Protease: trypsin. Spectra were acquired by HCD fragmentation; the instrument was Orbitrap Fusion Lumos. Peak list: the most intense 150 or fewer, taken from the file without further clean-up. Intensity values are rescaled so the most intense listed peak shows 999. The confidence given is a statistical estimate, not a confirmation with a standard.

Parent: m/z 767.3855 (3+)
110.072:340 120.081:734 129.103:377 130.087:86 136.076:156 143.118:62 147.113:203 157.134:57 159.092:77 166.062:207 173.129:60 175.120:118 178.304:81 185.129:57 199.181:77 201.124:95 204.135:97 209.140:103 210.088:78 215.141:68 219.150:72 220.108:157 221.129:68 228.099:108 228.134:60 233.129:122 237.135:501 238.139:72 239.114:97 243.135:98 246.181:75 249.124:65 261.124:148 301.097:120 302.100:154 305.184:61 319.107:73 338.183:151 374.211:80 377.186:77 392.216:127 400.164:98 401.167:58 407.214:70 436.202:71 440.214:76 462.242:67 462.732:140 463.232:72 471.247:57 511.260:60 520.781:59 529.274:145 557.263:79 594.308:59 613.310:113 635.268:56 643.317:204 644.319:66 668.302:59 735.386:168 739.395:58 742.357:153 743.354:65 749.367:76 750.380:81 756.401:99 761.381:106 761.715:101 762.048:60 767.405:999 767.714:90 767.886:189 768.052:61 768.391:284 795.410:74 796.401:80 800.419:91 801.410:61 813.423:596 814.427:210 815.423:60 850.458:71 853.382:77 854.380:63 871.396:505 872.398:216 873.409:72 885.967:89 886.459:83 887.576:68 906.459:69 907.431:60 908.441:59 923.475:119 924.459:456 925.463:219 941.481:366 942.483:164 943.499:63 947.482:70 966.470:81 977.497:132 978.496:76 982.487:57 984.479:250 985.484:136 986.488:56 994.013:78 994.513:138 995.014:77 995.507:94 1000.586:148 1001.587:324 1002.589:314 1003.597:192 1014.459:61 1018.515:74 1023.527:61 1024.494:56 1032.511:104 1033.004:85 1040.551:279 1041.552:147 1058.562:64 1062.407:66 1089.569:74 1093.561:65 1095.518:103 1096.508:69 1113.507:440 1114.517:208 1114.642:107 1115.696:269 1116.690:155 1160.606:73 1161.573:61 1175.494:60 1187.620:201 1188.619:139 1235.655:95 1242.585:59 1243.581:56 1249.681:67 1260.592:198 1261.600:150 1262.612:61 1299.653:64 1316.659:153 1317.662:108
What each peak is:
- y1, 147.11
- y2, 204.14
- y3, 305.18
- y4, 392.22
- y5, 529.27
- y6, 643.32
- y7, 756.40
- y8, 813.42
- y8(2+), 407.21
- y9, 941.48
- y9(2+), 471.25
- y10, 1040.55
- y10(2+), 520.78
- y11, 1187.62
- y11(2+), 594.31
- y12, 1316.66
- y18(2+), 1032.51
- b2, 237.14
- b3, 338.18
- b5, 613.31
- b6, 742.36
- b7, 871.40
- b7(2+), 436.20
- b8, 984.48
- b9(2+), 557.26
- b10, 1260.59
- y1-H2O, 129.10
- y1-NH3, 130.09
- y5-H2O, 511.26
- y8-H2O, 795.41
- y8-NH3, 796.40
- y9-H2O, 923.48
- y9-NH3, 924.46
- y9-H2O(2+), 462.24
- y9-NH3(2+), 462.73
- y10-NH3, 1023.53
- b7-H2O, 853.38
- b8-H2O, 966.47
- b9-H2O, 1095.52
- b10-H2O, 1242.59
- a2, 209.14
- precursor-H2O(3+), 761.38
- internal EI-CO, 215.14
- internal TF-CO, 221.13
- internal VQ, 228.13
- internal HT, 239.11
- internal EI, 243.14
- internal TF, 249.12
- internal TFQ, 377.19
- imm. H, 110.07
- imm. F, 120.08
- b2 isotope, 238.14
- y9-NH3(2+) isotope, 463.23
- y6 isotope, 644.32
- b6 isotope, 743.35
- precursor-H2O(3+) isotope, 761.72
- precursor-H2O(3+) 2nd isotope, 762.05
- y8 isotope, 814.43
- y8 2nd isotope, 815.42
- b7-H2O isotope, 854.38
- b7 isotope, 872.40
- y9-NH3 isotope, 925.46
- y9 isotope, 942.48
- b8 isotope, 985.48
- b8 2nd isotope, 986.49
- y18(2+) isotope, 1033.00
- y10 isotope, 1041.55
- y11 isotope, 1188.62
- b10-H2O isotope, 1243.58
- b10 isotope, 1261.60
- b10 2nd isotope, 1262.61
- y12 isotope, 1317.66
Leading candidate: VHTFQEEIEFVQGLNHSTGK [99%]
Modified residues: none; Formula: C102H154N28O33; Precursor mass error: +4.9 ppm; Intensity explained: 54%; Bond coverage: 17 of 19; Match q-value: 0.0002